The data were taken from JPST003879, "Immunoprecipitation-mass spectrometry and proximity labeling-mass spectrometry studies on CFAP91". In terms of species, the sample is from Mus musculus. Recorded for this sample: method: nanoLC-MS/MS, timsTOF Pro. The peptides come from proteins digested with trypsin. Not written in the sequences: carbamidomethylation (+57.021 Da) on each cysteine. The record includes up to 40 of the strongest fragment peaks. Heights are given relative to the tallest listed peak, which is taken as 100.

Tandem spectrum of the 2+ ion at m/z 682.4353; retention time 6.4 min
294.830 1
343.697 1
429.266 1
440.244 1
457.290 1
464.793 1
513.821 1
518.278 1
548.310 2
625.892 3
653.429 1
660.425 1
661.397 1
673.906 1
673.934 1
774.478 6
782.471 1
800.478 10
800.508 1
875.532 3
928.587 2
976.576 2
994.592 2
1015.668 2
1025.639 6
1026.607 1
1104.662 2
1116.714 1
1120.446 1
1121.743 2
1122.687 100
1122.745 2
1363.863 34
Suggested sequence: IKPPKPQIITTK (confident, 99%)
Precursor error: -2.8 ppm | Matched intensity: 83% | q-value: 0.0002 | From protein: Cilia- and flagella-associated protein 91 (Cfap91, Q8BRC6) | Location: 417-428 | Neutral mass: 1362.856 Da
Fragment annotation: {"464.793": "y8++", "625.892": "y11++", "673.934": "precursor-NH3++", "782.471": "y7-H2O", "800.478": "y7", "928.587": "y8", "1015.668": "b9", "1025.639": "y9", "1104.662": "y10-H2O", "1116.714": "b10", "1122.687": "y10", "1363.863": "precursor"}